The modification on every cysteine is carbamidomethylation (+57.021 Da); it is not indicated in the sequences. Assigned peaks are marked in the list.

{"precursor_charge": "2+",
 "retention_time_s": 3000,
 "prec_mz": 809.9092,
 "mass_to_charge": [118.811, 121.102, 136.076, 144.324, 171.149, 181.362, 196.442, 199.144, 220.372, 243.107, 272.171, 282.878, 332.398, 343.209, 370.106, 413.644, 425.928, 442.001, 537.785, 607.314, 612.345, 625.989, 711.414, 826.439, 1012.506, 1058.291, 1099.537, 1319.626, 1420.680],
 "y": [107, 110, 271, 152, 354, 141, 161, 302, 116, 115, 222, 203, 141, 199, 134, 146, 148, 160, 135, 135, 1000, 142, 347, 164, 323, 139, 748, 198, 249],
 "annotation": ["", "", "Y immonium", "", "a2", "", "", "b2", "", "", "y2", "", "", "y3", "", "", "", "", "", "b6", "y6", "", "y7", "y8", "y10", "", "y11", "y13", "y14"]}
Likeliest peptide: VVTGYSGEDVPTAAPR, almost certain
Elemental formula: C70H111N19O25
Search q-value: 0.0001
Protein match: Neural cell adhesion molecule L1-like protein (LOC115585484, A0A671VY04)
Residues: 804-819
Organism: Sparus aurata
Measured neutral mass: 1617.804 Da

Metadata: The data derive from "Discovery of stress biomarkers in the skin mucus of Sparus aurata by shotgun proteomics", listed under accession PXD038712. The sample originates from Sparus aurata. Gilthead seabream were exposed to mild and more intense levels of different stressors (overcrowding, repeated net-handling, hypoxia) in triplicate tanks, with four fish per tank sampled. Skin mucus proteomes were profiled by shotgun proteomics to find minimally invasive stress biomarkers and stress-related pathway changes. Sample details: material: skin mucus; treatment: hypoxia. The protease used was trypsin. For these measurements the instrument was Q Exactive.